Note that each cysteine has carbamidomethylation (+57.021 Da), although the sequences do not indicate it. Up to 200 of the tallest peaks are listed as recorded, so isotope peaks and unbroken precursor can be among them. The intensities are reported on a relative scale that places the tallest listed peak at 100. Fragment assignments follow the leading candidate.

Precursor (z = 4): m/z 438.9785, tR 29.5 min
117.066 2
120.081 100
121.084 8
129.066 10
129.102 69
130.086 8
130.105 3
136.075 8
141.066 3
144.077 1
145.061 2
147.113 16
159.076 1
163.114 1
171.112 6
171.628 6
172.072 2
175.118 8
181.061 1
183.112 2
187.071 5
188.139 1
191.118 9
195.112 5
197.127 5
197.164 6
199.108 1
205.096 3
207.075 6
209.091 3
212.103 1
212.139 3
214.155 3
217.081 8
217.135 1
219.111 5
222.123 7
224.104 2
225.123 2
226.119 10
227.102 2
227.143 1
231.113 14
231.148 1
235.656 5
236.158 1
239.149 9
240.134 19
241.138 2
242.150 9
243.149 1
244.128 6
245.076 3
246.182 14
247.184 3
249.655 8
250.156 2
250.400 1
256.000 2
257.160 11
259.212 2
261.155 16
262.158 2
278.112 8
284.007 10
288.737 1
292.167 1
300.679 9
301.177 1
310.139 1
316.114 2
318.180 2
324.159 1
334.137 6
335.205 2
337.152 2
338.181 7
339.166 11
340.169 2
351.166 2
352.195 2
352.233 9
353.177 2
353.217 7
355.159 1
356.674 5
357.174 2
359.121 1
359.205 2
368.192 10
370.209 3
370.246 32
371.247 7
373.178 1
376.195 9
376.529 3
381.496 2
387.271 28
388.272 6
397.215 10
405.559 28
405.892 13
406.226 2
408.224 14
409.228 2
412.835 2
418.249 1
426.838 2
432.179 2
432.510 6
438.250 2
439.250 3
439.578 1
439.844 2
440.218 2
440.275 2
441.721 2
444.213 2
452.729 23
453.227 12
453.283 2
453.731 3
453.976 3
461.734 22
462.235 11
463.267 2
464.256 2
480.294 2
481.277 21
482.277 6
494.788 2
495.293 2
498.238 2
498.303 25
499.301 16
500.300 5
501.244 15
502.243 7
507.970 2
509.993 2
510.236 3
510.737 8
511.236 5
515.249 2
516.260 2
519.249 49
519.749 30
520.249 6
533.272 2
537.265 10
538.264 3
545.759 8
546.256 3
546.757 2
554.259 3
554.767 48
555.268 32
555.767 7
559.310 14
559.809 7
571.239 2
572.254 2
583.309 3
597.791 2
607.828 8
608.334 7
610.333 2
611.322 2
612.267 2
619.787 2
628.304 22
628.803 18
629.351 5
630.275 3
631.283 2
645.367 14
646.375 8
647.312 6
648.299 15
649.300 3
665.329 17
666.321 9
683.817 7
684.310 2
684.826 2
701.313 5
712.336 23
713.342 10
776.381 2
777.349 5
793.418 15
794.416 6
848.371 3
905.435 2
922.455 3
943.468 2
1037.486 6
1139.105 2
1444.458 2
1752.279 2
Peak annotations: y(1) 147.11, y(2) 261.16, y(3) 408.22, y(4) 537.27, y(5) 665.33, y(6) 793.42, y(6)++ 397.22, y(7) 922.46, y(7)++ 461.73, y(8) 1037.49, y(8)++ 519.25, y(9)++ 554.77, y(10)++ 628.30, b(2) 257.16, b(3) 370.25, b(4) 498.30, b(4)++ 249.66, b(5) 645.37, y(1)-H2O 129.10, y(1)-NH3 130.09, y(2)-NH3 244.13, y(5)-H2O 647.31, y(5)-NH3 648.30, y(5)-H2O++ 324.16, y(7)-NH3 905.44, y(7)-H2O++ 452.73, y(8)-H2O++ 510.24, y(8)-NH3++ 510.74, y(9)-H2O++ 545.76, y(10)-NH3++ 619.79, y(11)-NH3++ 683.82, b(2)-H2O 239.15, b(2)-NH3 240.13, b(2)-H2O++ 120.08, b(3)-H2O 352.23, b(3)-NH3 353.22, b(4)-H2O 480.29, b(4)-NH3 481.28, internal AD-CO 159.08, internal AD 187.07, internal FA-CO 191.12, internal QI-CO 214.16, internal DQ[Deamidated]-CO 217.08, internal FA 219.11, internal QI 242.15, internal DQ[Deamidated] 245.08, internal ADQ[Deamidated] 316.11, internal FAD 334.14, internal QIQ 370.21, internal Q[Deamidated]KQE 515.25, internal KQEF 533.27, y(1)-H2O M+1 130.11, b(2)-NH3 M+1 241.14, b(4)++ M+1 250.16, y(2) M+1 262.16, b(3) M+1 371.25, y(3) M+1 409.23, y(7)-H2O++ M+1 453.23, y(7)-H2O++ M+2 453.73, y(7)++ M+1 462.24, b(4)-NH3 M+1 482.28, b(4) M+1 499.30, b(4) M+2 500.30, y(8)-NH3++ M+1 511.24, y(8)++ M+1 519.75, y(8)++ M+2 520.25, y(4) M+1 538.26, y(9)-H2O++ M+1 546.26, y(9)-H2O++ M+2 546.76, y(9)++ M+1 555.27, y(9)++ M+2 555.77, y(10)++ M+1 628.80, b(5) M+1 646.38, y(5)-NH3 M+1 649.30, y(6) M+1 794.42
Putative peptide: KQIQFADQ[Deamidated]KQEFNK
How sure: very strong
Modifications: deamidation on Q8
Formula: C78H121N21O25
Bond coverage: 12 of 13
Taxon: Homo sapiens
Measured neutral mass: 1751.885 Da
Order not fixed by the main ion series: K1-Q2

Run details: The sample is from Homo sapiens. Proteins were subjected to digestion with trypsin. Dissociation method: HCD.